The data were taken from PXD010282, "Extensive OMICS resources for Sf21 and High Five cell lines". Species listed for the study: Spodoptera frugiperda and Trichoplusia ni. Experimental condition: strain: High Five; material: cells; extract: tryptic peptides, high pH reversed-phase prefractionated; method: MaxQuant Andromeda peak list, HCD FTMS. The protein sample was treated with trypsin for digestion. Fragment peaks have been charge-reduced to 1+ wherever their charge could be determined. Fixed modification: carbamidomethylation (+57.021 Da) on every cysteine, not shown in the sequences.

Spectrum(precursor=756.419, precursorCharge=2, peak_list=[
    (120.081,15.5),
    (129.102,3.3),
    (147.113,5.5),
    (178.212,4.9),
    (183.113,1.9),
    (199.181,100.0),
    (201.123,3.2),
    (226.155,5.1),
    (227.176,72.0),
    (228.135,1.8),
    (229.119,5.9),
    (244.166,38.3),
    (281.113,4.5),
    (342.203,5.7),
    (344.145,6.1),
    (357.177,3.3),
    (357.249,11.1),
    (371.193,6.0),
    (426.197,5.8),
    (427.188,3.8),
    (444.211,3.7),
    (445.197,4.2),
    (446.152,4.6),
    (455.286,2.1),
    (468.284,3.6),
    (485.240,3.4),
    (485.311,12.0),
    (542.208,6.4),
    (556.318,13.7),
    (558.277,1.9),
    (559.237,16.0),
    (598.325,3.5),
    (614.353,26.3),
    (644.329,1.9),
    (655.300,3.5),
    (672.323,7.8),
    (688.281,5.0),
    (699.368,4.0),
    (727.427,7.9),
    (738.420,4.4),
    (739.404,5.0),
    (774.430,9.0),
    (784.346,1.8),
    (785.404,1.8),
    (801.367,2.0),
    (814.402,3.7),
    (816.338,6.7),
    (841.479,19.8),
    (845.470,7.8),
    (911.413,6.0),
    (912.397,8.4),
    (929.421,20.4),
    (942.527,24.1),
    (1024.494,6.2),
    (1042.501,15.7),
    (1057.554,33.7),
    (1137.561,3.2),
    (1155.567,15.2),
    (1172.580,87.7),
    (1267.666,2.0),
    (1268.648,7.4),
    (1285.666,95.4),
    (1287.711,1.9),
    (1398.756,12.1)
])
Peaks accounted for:
y1 +K 147.113
y2 +P 244.166
y3 +L 357.249
y4 +Q 485.311
y5 +E 614.353
y7 +NI 841.479
y8 +T 942.527
y9 +D 1057.554
y10 +D 1172.580
y11 +L 1285.666
y12 +L 1398.756
b2 +IL 227.176
b4 +LD 455.286
b7 +DTN 785.404
y1-18 129.102
y2-18 226.155
y4-17 468.284
y11-17 1268.648
a2 199.181
int. LD-28 201.123
int. NI 228.135
int. LD 229.119
int. LLD 342.203
int. LDD 344.145
int. NIE 357.177
int. IEQ 371.193
int. DTNI 444.211
int. DDTN 446.152
int. NIEQ 485.240
Proposed peptide: ILLDDTNIEQLPK (99%)
Modifications: none
Chemical formula: C67H114N16O23
Calculated monoisotopic mass: 1510.8243 Da
Intensity explained: 72%
Bond coverage: 12 of 12
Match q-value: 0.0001
Organism: Trichoplusia ni
Observed mass: 1510.823 Da
Order not shown by the fragments: none